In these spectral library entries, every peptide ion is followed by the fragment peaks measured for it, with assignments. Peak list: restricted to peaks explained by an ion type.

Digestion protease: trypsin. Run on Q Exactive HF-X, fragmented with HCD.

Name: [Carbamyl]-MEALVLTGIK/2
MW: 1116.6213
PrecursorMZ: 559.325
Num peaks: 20
129.104 71 y1-18
130.088 25 y1-17
147.060 17 a1
147.115 71 y1
260.201 15 y2
276.105 100 a2
304.100 71 b2
317.222 15 y3
375.138 45 b3
385.249 27 LTGI internal
400.260 6 y4-18
413.245 67 EALV internal
418.274 26 y4
488.225 12 b4
531.357 30 y5
550.319 6 precursor-18^2
630.426 35 y6
743.511 31 y7
814.550 84 y8
943.594 26 y9
Posterior probability: 85%

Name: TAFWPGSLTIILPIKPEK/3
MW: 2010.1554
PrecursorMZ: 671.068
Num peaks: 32
120.082 100 imm F
129.104 19 y1-18
145.099 56 a2
147.114 8 y1
155.083 5 b2-18
159.094 52 imm W
173.094 64 b2
211.147 8 LP internal
215.142 9 LT internal
242.116 15 PGS internal
306.164 33 FW-28 internal
320.165 47 b3
334.159 23 FW internal
339.244 16 PIK internal
355.202 19 y3-18
356.227 8 y6^2
373.213 51 y3
456.251 13 PGSLT internal
478.251 10 a4
501.308 13 y4
506.244 11 b4
569.336 15 PGSLTI internal
704.950 6 y13^2
711.448 77 y6
744.474 6 y14-18^2
753.478 98 y14^2
824.534 29 y7
838.010 6 y15-17^2
846.520 30 y15^2
937.620 37 y8
943.485 6 b9-18
1151.756 21 y10
Posterior probability: 99%

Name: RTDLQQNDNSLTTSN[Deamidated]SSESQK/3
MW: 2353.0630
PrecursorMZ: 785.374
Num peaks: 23
129.104 25 y1-18
147.114 20 y1
373.188 19 b3
486.274 18 b4
543.263 26 b9^2
577.767 40 b10-18^2
578.271 54 b10-17^2
586.776 72 b10^2
614.330 45 b5
665.319 32 y6
693.841 27 b12^2
742.378 18 b6
779.353 21 precursor-18^3
780.344 50 y7
856.434 16 b7
867.379 88 y8
968.429 80 y9
971.454 22 b8
1069.486 100 y10
1085.507 19 b9
1154.525 24 b10-18
1172.528 41 b10
1182.578 17 y11
Posterior probability: 95%